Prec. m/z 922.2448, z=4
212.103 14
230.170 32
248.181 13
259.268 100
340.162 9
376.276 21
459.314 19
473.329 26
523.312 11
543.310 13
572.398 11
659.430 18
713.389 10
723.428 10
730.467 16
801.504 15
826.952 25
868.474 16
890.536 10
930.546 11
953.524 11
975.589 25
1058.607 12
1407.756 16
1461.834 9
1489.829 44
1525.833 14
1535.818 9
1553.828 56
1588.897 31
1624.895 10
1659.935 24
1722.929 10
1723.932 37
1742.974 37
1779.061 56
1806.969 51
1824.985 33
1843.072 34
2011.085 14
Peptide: [TMT6plex]-SSVK[TMT6plex]DTM[Oxidation]TTQVATVSPNQTIQEAASLM[Oxidation]K[TMT6plex], probable
Modified residues: a TMT 6/10/11-plex tag on the N-terminus, a TMT 6/10/11-plex tag on K4, oxidation on M7, oxidation on M27 and a TMT 6/10/11-plex tag on K28
Elemental formula: C147[13C]12H272N37[15N]3O54S2
Mass error: -0.6 ppm
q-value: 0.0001
Protein match: CBS domain-containing protein YhcV (yhcV, P54606)
Residues: 2-29
Organism: Bacillus subtilis
Measured neutral mass: 3684.950 Da
Peak assignments:
212.103 14 none
230.170 32 intact tag
248.181 13 none
259.268 100 none
340.162 9 int. PNQ
376.276 21 y1
459.314 19 y2-CH4SO
473.329 26 none
523.312 11 y2
543.310 13 none
572.398 11 y3-CH4SO
659.430 18 y4-CH4SO
713.389 10 b9++
723.428 10 y4
730.467 16 y5-CH4SO
801.504 15 y6-CH4SO
826.952 25 b11++
868.474 16 none
890.536 10 none
930.546 11 y7-CH4SO
953.524 11 b14-H2O++
975.589 25 b5
1058.607 12 y8-CH4SO
1407.756 16 b9-H2O
1461.834 9 none
1489.829 44 b10-CH4SO
1525.833 14 a10
1535.818 9 b10-H2O
1553.828 56 b10
1588.897 31 b11-CH4SO
1624.895 10 none
1659.935 24 b12-CH4SO
1722.929 10 none
1723.932 37 b12
1742.974 37 none
1779.061 56 none
1806.969 51 b13-H2O
1824.985 33 b13
1843.072 34 none
2011.085 14 b15

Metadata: Species: Bacillus subtilis PY79. Sample conditions: strain: PY79; material: mature spores; extract: high pH reversed-phase peptide fraction; fraction: 5. enzyme=trypsin. Measurements were performed with Orbitrap Fusion as the instrument.